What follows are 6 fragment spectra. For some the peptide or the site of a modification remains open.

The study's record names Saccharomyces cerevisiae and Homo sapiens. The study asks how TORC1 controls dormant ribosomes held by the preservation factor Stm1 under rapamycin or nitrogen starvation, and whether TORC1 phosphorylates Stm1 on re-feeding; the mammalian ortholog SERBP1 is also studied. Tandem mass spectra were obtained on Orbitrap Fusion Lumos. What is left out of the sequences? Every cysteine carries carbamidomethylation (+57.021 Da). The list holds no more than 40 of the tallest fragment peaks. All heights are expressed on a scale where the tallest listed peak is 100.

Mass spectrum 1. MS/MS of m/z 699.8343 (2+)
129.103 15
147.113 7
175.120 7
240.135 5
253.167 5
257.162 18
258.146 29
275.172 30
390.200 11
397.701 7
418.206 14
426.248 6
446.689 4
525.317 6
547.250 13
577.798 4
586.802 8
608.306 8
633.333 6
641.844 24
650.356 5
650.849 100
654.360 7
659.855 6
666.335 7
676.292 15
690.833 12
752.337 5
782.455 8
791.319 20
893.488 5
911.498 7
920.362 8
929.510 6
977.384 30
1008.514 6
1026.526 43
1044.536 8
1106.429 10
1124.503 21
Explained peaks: no ion series assigned
ID: no peptide assigned
Measured neutral mass: 1397.654 Da

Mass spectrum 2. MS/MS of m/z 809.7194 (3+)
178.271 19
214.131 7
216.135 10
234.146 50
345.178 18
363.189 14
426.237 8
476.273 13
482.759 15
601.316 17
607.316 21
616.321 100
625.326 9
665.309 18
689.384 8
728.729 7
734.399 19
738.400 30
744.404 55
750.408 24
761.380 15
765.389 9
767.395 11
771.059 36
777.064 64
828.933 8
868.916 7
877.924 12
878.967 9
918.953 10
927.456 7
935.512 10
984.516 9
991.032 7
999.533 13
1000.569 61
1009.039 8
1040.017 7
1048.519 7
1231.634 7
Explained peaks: no ion series assigned
ID: unidentified
Measured neutral mass: 2426.136 Da

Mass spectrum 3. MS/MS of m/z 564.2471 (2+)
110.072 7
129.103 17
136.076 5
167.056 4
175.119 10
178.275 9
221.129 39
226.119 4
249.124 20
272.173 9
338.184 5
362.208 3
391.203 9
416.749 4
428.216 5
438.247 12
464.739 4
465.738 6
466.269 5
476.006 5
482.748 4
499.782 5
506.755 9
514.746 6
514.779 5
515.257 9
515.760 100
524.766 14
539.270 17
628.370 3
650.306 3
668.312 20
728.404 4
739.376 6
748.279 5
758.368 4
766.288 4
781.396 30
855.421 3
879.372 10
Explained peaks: Imm-H = 110.072 | y1+ = 175.119 | a2+ = 221.129 | b2+ = 249.124 | b3+ = 362.208 | y7-H3PO4++ = 391.203 | y8-H3PO4++ = 464.739 | prec-H3PO4++ = 515.257 | y5-H3PO4+ = 539.270 | y6-H3PO4+ = 668.312 | y6-H2O+ = 748.279 | y6+ = 766.288 | y7-H3PO4+ = 781.396 | y7+ = 879.372
ID: TFLEGS(ph)HTR
ID confidence: 0.75
Competing matches: TFLEGSHT(ph)R 0.20
Positional isomers that this scan does not fully resolve.
Measured neutral mass: 1126.480 Da

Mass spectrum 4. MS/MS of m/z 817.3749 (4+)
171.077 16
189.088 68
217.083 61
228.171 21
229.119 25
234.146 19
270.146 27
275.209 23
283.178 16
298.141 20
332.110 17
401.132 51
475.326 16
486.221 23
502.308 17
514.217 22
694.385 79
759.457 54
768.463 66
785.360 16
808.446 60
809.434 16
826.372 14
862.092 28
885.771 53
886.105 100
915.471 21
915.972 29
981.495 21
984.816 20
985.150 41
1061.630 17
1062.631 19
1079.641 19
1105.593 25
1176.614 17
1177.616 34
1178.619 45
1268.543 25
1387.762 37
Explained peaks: no ion series assigned
ID: no confident match
Measured neutral mass: 3265.470 Da

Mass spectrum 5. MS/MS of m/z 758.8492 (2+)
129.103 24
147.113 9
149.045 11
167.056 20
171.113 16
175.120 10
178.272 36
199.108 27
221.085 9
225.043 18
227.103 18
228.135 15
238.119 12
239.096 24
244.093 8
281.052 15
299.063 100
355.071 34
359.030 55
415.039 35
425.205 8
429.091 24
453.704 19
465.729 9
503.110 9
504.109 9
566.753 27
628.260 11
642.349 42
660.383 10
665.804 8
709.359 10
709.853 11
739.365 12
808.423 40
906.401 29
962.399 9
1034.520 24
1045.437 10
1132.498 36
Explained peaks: no ion series assigned
ID: no confident match
Measured neutral mass: 1515.684 Da

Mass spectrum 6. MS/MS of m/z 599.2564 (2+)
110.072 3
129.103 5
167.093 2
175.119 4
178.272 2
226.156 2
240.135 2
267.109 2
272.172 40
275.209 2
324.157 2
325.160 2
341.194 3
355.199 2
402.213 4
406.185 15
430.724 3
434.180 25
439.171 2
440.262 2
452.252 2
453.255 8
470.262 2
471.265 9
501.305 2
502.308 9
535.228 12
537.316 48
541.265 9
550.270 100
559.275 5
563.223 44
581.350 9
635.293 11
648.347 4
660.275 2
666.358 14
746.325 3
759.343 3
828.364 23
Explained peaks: no ion series assigned
ID: no confident match
Measured neutral mass: 1196.498 Da